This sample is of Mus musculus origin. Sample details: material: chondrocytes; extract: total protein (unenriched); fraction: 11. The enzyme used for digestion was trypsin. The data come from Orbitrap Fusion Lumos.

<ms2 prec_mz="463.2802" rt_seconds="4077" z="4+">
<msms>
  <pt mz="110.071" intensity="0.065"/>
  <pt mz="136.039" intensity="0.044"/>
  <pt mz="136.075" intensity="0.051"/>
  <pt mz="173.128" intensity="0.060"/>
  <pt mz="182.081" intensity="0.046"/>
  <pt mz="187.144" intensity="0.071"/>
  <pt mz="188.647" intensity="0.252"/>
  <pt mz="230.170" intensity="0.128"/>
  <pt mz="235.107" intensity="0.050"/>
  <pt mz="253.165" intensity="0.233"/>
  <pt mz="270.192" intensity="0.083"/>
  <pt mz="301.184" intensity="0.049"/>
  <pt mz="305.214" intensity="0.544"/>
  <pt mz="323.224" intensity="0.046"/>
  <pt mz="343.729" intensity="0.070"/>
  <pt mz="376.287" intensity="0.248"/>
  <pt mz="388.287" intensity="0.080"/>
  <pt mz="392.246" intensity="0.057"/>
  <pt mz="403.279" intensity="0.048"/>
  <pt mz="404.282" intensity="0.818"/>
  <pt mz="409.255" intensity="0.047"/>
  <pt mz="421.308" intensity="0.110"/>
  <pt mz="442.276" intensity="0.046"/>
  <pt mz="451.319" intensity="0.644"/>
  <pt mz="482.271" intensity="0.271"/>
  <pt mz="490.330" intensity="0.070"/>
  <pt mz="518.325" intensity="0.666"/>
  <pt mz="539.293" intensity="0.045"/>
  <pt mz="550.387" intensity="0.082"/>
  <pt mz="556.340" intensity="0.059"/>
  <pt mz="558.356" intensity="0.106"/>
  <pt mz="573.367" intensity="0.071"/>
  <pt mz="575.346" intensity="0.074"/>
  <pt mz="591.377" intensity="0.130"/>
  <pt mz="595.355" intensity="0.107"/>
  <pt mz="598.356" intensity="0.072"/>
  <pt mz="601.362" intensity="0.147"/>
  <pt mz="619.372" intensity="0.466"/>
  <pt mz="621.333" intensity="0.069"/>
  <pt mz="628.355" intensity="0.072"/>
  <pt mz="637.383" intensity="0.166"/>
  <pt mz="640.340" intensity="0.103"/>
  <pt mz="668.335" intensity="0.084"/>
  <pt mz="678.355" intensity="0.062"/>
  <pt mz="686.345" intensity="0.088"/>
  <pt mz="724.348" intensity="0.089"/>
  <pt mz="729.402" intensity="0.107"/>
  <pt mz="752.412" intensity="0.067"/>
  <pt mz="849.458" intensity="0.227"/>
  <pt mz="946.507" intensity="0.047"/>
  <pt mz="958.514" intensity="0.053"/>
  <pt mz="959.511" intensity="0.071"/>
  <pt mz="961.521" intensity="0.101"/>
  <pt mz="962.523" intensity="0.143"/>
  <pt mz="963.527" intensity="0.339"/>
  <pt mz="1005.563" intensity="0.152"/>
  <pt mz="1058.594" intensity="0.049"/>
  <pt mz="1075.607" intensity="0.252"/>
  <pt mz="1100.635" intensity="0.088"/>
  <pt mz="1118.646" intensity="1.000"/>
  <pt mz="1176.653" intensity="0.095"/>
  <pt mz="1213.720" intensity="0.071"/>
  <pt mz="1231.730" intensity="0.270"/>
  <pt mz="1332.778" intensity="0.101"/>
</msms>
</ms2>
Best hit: [TMTpro]-VNTLIRPDGEK[TMTpro] (99%)
Modified residues: a TMTpro tag on the N-terminus and a TMTpro tag on K11
Theoretical neutral mass: 1849.0918 Da
Explained intensity: 62%
Backbone bonds with an ion: 9 of 10
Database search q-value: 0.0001
Residues the ladder does not order: G9-E10
Peak labels: 451.32 y1 +K[TMTpro] | 637.38 y3 +GE | 752.41 y4 +D | 849.46 y5 +P | 1005.56 y6 +R | 1118.65 y7 +I | 1231.73 y8 +L | 1332.78 y9 +T | 404.28 b1 +[TMTpro]-V | 518.33 b2 +N | 619.37 b3 +T | 1213.72 b8 | 1100.64 y7-H2O | 601.36 b3-H2O | 598.36 b8-H2O++ | 376.29 a1 | 490.33 a2 | 591.38 a3 | 270.19 int. IR | 482.27 int. IRPD | 305.21 cleaved tag